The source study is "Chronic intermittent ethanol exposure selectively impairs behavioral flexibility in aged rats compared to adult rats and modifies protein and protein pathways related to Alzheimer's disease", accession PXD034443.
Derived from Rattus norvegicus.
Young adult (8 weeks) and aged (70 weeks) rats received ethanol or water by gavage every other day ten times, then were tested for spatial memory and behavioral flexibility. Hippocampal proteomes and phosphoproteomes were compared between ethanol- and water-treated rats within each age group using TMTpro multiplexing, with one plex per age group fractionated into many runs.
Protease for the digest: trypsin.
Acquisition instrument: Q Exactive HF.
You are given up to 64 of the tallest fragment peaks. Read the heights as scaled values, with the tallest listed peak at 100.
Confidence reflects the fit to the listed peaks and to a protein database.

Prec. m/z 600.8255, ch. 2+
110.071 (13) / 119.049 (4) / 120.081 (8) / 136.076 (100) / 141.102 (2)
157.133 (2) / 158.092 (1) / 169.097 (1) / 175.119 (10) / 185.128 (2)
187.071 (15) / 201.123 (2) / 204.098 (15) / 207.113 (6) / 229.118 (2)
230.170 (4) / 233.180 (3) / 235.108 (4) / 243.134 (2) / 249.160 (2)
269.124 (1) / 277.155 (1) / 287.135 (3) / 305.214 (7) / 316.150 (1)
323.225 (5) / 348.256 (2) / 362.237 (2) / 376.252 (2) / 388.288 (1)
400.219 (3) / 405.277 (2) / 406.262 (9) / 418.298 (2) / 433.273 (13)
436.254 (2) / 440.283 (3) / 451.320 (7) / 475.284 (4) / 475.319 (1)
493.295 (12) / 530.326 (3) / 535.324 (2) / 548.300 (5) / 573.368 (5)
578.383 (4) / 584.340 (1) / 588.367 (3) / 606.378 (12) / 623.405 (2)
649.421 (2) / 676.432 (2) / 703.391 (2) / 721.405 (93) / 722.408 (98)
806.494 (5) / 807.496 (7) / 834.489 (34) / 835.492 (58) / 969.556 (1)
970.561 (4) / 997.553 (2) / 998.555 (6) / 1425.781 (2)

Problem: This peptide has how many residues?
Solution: Residues: 8.

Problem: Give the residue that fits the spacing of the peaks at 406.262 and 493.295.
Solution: The peaks are 87.033 apart, matching serine (S) with residue mass 87.032.

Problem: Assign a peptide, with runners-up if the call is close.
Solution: [TMTpro]-TSLDLYAN (98%)

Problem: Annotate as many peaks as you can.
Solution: 136.076 (immonium Y) | 187.071 (y2-NH3) | 201.123 (int(SL)) | 204.098 (y2) | 207.113 (int(YA-CO)) | 229.118 (int(LD)) | 235.108 (int(YA)) | 249.160 (int(LY-CO)) | 277.155 (int(LY)) | 305.214 (intact tag) | 316.150 (int(SLD)) | 406.262 (b1) | 475.284 (b2-H2O) | 493.295 (b2) | 578.383 (a3) | 588.367 (b3-H2O) | 606.378 (b3) | 703.391 (b4-H2O) | 721.405 (b4) | 806.494 (a5) | 834.489 (b5) | 969.556 (a6) | 997.553 (b6)